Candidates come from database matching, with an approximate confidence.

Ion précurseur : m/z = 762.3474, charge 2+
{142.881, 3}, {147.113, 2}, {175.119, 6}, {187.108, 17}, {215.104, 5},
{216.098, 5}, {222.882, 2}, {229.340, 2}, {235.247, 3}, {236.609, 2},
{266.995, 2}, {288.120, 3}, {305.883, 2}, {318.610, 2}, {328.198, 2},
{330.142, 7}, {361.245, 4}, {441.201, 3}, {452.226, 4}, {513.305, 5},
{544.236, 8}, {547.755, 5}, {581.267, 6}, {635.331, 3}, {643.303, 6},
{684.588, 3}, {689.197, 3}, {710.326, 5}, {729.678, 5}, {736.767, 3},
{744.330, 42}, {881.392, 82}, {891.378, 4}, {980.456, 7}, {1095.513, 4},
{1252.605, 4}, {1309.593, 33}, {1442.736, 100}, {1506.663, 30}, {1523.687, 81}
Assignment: DVTNNVHYENYR (99%)
Modified residues: none; Calculated monoisotopic mass: 1522.6801 Da; Matched intensity: 61%; Cleavages seen: 8 of 11; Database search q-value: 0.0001; Source protein: Septin-7 (Septin7, O55131); Position in protein: 298-309; Protein's organism: Mus musculus; Residues the ladder does not order: D1-V2, T3-N4, N10-Y11
Explained peaks: 175.12 y_1, 187.11 a_2, 215.10 b_2, 216.10 int TN, 330.14 int TNN, 441.20 y_6^2, 452.23 y_3, 544.24 b_5, 547.76 y_8^2, 581.27 y_4, 643.30 b_6, 744.33 y_5, 881.39 y_6, 980.46 y_7, 1309.59 y_10, 1523.69 precursor

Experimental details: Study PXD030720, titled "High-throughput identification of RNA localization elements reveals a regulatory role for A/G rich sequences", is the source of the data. Organism(s): Mus musculus. Recorded for this sample: material: RNA pull-down eluate from differentiated neuronal cell lysate; extract: desthiobiotinylated RNA affinity purification. Enzymatic digestion was performed using trypsin. MS instrument: Q Exactive HF. The software merged each recognised isotope cluster into one peak at charge 1.